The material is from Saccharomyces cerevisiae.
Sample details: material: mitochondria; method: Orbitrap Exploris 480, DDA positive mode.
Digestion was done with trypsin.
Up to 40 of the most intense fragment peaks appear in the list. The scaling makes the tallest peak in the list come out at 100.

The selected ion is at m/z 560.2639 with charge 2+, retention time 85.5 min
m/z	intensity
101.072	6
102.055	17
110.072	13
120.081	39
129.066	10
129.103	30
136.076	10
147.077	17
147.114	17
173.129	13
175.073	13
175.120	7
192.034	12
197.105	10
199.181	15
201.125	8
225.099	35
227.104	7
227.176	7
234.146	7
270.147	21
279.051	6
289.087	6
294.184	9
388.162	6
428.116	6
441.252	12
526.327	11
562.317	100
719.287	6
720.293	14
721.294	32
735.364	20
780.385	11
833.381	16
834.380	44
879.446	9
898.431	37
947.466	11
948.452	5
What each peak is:
mz,ion
147.114,y1 +K
294.184,y2 +F
441.252,y3 +F
719.287,y5 +C(mmts)E
175.073,b2 +SS
129.103,y1-H2O
270.147,b3-H2O
147.077,a2
102.055,immonium E
120.081,immonium F
Proposed sequence: SSIIC(mmts)EFFK
Confidence in the match: 0.99
Close rivals: none in contention
Modified residues: methylthio (MMTS) blocking on C5; Formula: C51H78N10O14S2; Calculated monoisotopic mass: 1118.5140 Da; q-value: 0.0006; Protein: Glycerol-3-phosphate dehydrogenase, mitochondrial (GUT2, P32191); Protein's organism: Saccharomyces cerevisiae